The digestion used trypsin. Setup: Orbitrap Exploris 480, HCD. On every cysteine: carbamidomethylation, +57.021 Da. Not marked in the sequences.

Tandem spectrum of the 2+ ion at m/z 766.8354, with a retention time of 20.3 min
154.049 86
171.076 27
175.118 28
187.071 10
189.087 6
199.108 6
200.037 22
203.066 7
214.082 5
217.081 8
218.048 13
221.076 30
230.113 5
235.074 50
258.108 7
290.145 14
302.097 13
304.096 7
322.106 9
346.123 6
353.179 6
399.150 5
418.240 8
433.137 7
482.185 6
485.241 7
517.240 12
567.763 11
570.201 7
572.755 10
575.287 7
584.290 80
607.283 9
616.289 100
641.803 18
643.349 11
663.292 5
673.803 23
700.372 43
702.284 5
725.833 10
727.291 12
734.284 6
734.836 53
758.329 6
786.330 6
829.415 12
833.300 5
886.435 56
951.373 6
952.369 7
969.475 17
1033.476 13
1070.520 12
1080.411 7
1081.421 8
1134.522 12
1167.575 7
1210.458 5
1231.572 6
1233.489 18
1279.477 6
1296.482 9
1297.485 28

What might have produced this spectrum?
ADDPTM[Oxidation]GEGPQKDR
Estimated confidence: secure

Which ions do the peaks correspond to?
175.118: y1, 187.071: b2, 290.145: y2, 302.097: b3, 399.150: b4, 418.240: y3, 482.185: b5-H2O, 485.241: y9-CH4SO²⁺, 517.240: y9²⁺, 567.763: y10²⁺, 584.290: y11-CH4SO²⁺, 607.283: y11-H2O²⁺, 616.289: y11²⁺, 641.803: y12-CH4SO²⁺, 643.349: y5, 673.803: y12²⁺, 700.372: y6, 734.836: p-CH4SO²⁺, 829.415: y7, 833.300: b8, 886.435: y8, 969.475: y9-CH4SO, 1033.476: y9, 1070.520: y10-CH4SO, 1134.522: y10, 1167.575: y11-CH4SO, 1231.572: y11

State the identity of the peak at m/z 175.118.
m/z 175.118: y1, the last residue (R), charge 1+.